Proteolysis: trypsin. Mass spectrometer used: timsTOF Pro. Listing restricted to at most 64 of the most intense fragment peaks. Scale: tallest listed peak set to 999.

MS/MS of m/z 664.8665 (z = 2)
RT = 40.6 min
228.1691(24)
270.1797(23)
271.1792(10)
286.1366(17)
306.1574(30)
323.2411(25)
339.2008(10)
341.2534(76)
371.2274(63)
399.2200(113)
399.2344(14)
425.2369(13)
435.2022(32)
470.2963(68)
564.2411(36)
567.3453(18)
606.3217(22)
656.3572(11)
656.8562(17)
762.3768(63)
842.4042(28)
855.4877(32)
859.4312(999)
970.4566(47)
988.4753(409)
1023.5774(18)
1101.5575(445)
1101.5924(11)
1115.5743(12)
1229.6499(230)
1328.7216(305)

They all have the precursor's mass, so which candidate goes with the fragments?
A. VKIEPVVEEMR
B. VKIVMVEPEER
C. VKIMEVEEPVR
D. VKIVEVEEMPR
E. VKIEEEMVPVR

A
Number of matched b and y ions: 13 for A, 5 for B, 5 for C, 6 for D and 7 for E.

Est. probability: 0.99
Ion assignments: 228.17 = b2; 306.16 = y2; 323.24 = b3-H2O; 341.25 = b3; 371.23 = internal KIE; 425.24 = internal EPVV; 435.20 = y3; 470.30 = b4; 564.24 = y4; 567.35 = b5; 606.32 = y10-H2O++; 656.36 = prec-NH3++; 656.86 = prec-NH3++ isotope; 762.38 = y6; 842.40 = y7-NH3; 859.43 = y7; 970.46 = y8-H2O; 988.48 = y8; 1023.58 = b9; 1101.56 = y9; 1229.65 = y10; 1328.72 = prec